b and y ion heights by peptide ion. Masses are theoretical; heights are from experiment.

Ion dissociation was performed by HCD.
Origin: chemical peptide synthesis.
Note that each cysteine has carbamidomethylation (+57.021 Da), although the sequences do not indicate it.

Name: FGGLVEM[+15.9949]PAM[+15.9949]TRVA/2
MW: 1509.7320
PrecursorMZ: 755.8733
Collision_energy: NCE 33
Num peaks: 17
205.097 148 b2
262.119 801 b3
345.224 69 y3
375.203 371 b4
381.202 56 y7 2+
446.272 286 y4
454.720 48 y8 2+
474.271 91 b5
519.241 42 y9 2+
593.308 81 y5
603.314 55 b6
664.345 66 y6
750.349 54 b7
761.397 999 y7
908.433 298 y8
1037.475 503 y9
1136.544 224 y10

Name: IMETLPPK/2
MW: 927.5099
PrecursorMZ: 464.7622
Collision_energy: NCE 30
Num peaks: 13
147.113 283 y1
244.166 181 y2
245.132 93 b2
341.218 999 y3
374.174 15 b3
408.220 11 y7 2+
454.302 43 y4
475.222 15 b4
555.350 68 y5
588.306 17 b5
684.393 469 y6
782.412 15 b7
815.433 318 y7

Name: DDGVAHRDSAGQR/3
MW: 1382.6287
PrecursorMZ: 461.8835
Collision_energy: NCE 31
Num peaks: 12
175.119 64 y1
231.061 133 b2
288.083 193 b3
360.199 23 y3
395.202 91 y7 2+
463.731 236 y8 2+
499.250 999 y9 2+
518.268 81 y5
548.784 102 y10 2+
577.295 562 y11 2+
633.295 48 y6
634.808 65 y12 2+

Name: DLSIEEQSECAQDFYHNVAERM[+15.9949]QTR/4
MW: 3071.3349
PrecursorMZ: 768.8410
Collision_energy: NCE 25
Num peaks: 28
229.118 438 b2
316.150 343 b3
429.234 52 b4
558.277 72 b5
560.780 18 y9 2+
561.595 25 y13 3+
627.960 15 y15 3+
629.309 61 y10 2+
681.304 95 y16 3+
687.320 17 b6
710.841 52 y11 2+
724.318 65 y17 3+
753.329 365 y18 3+
784.375 100 y12 2+
796.015 262 y19 3+
839.029 483 y20 3+
841.889 143 y13 2+
882.043 999 y21 3+
905.918 142 y14 2+
919.738 345 y22 3+
941.437 156 y15 2+
948.749 821 y23 3+
1021.452 232 y16 2+
1085.973 134 y17 2+
1129.489 251 y18 2+
1193.519 101 y19 2+
1258.040 26 y20 2+
1322.561 43 y21 2+

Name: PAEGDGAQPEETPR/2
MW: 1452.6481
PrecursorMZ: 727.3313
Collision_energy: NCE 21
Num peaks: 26
169.097 114 b2
175.119 10 y1
272.172 103 y2
298.140 163 b3
355.161 55 b4
373.219 161 y3
470.188 322 b5
502.262 57 y4
527.210 29 b6
578.765 10 y11 2+
598.247 139 b7
631.305 18 y5
643.286 161 y12 2+
678.805 76 y13 2+
726.305 536 b8
728.357 999 y6
856.416 169 y7
927.453 43 y8
952.401 26 b10
984.474 222 y9
1081.443 54 b11
1099.501 40 y10
1156.523 110 y11
1182.491 32 b12
1285.566 80 y12
1356.603 16 y13

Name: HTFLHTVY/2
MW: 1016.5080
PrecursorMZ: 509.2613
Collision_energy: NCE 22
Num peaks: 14
182.081 128 y1
239.114 117 b2
281.150 147 y2
318.666 59 b5 2+
369.190 561 b6 2+
382.197 46 y3
418.724 999 b7 2+
499.266 41 b4
519.256 28 y4
636.325 112 b5
737.373 110 b6
779.409 80 y6
836.441 60 b7
880.456 108 y7

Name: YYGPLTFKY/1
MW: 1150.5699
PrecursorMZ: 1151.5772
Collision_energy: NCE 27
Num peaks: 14
310.176 207 y2
327.134 44 b2
384.155 118 b3
457.245 173 y3
481.208 20 b4
558.292 427 y4
594.292 152 b5
671.376 34 y5
695.340 273 b6
768.429 487 y6
825.451 999 y7
842.408 362 b7
970.503 337 b8
988.514 287 y8

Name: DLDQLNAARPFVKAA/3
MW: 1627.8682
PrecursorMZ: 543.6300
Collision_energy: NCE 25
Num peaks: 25
161.092 26 y2
229.118 248 b2
289.187 49 y3
316.692 6 y6 2+
344.145 78 b3
388.255 7 y4
394.742 19 y7 2+
430.261 40 y8 2+
465.780 60 y9 2+
472.204 44 b4
499.257 11 b9 2+
522.801 248 y10 2+
535.324 12 y5
579.343 288 y11 2+
585.288 19 b5
632.377 44 y6
643.372 225 y12 2+
700.886 999 y13 2+
757.428 7 y14 2+
770.418 13 b14 2+
788.478 5 y7
859.515 9 y8
930.552 9 y9
1044.595 14 y10
1157.679 7 y11

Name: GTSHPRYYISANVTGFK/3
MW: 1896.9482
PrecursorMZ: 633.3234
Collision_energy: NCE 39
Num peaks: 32
147.113 999 y1
159.076 233 b2
294.181 418 y2
318.664 176 b6 2+
351.203 561 y3
383.167 170 b4
400.196 181 b7 2+
412.219 27 y8 2+
452.250 766 y4
481.728 220 b8 2+
538.270 132 b9 2+
551.319 171 y5
581.786 143 b10 2+
617.304 109 b11 2+
636.321 109 b6
665.362 260 y6
674.326 173 b12 2+
709.875 23 y12 2+
736.399 113 y7
758.401 337 y13 2+
799.385 107 b7
823.431 341 y8
826.931 30 y14 2+
870.447 35 y15 2+
936.515 45 y9
962.448 190 b8
1075.532 82 b9
1099.578 25 y10
1162.564 26 b10
1233.601 62 b11
1262.642 33 y11
1347.644 74 b12

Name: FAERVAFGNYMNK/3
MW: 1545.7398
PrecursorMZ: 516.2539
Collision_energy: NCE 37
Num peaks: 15
147.113 999 y1
219.113 259 b2
261.156 779 y2
302.166 76 b5 2+
392.196 438 y3
504.257 445 b4
555.260 217 y4
603.325 283 b5
664.824 102 y11 2+
674.362 615 b6
700.343 189 y12 2+
726.324 310 y6
821.430 70 b7
878.452 215 b8
992.495 270 b9

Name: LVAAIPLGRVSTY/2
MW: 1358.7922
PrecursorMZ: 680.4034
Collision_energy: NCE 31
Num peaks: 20
182.081 12 y1
213.160 147 b2
283.129 13 y2
284.197 271 b3
355.234 420 b4
370.161 2 y3
446.748 91 y8 2+
468.318 49 b5
503.290 9 y9 2+
565.371 4 b6
625.330 4 y5
682.352 31 y6
795.436 22 y7
892.489 999 y8
990.646 5 b10
1005.573 72 y9
1076.610 46 y10
1147.647 104 y11
1178.726 3 b12
1246.715 3 y12

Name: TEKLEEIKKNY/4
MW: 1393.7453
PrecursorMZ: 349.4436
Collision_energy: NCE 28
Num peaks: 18
182.081 798 y1
231.098 151 b2
276.661 75 y4 2+
296.124 97 y2
333.203 849 y5 2+
388.892 279 y9 3+
397.724 116 y6 2+
405.231 252 b10 3+
424.219 349 y3
431.906 236 y10 3+
462.245 301 y7 2+
472.277 82 b4
518.787 999 y8 2+
552.314 612 y4
582.835 85 y9 2+
665.398 116 y5
794.441 85 y6
923.483 97 y7